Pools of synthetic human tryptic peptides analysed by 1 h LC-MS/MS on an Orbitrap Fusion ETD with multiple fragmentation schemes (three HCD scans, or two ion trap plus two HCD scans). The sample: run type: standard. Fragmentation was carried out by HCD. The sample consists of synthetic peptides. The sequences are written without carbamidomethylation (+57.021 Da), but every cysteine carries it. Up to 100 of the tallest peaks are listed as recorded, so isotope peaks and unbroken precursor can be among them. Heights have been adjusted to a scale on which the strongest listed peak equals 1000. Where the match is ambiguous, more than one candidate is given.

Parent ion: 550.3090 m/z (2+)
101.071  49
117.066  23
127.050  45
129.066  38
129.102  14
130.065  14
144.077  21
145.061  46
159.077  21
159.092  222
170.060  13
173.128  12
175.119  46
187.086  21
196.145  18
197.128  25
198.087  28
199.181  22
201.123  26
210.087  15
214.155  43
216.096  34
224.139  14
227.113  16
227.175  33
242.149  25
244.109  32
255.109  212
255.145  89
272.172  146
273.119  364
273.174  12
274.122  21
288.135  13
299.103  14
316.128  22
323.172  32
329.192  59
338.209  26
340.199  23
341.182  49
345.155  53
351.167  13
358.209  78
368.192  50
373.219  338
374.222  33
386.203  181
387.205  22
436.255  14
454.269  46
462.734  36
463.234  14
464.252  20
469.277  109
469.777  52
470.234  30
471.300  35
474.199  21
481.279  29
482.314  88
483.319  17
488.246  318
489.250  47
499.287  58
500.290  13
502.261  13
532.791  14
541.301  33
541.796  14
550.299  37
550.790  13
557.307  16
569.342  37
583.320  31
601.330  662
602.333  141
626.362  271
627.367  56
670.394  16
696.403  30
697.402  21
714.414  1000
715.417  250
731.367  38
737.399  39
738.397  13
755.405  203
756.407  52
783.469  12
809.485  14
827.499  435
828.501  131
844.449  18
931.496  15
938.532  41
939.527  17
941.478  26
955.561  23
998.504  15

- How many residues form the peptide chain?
  Residue count: 10.

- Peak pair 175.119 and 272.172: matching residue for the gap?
  A residue mass of 97.053, that of proline (P), matches the observed gap of 97.053.

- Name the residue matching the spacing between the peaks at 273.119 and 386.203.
  That is a gap of 113.084, so it matches leucine or isoleucine (L/I) (residue mass 113.084).

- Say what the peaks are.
  y1 +R	175.119
y2 +P	272.172
y3 +T	373.219
y4 +D	488.246
y5 +L	601.330
y6 +L	714.414
y7 +I	827.499
y8 +Q	955.561
b2 +GS	145.061
b3 +Q	273.119
b4 +I	386.203
b5 +L	499.287
y2-NH3	255.145
y4-H2O	470.234
y5-H2O	583.320
y6-H2O	696.403
y7-H2O	809.485
y8-NH3	938.532
y8-H2O(2+)	469.277
b2-H2O	127.050
b3-H2O	255.109
b4-H2O	368.192
b5-H2O	481.279
a2	117.066
a4	358.209
precursor-H2O(2+)	541.301
precursor-NH3(2+)	541.796
internal SQ-H2O	198.087
internal IL-CO	199.181
internal QI-CO	214.155
internal SQ	216.096
internal IL	227.175
internal QI	242.149
imm. Q	101.071
y2 iso1	273.174
b3 iso1	274.122
y3 iso1	374.222
b4 iso1	387.205
y8-H2O(2+) iso1	469.777
y4 iso1	489.250
b5 iso1	500.290
y5 iso1	602.333
y6-H2O iso1	697.402
y6 iso1	715.417
y7 iso1	828.501

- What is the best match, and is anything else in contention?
  GSQILLDTPR (near certain)
Likely interfering peptide: TGWEGSPLPR/2 at m/z 550.28, with b2 159.077, b3 345.155, b4 474.199, y5 569.342, y6 626.362, y7 755.405, y8 941.478, y9 998.504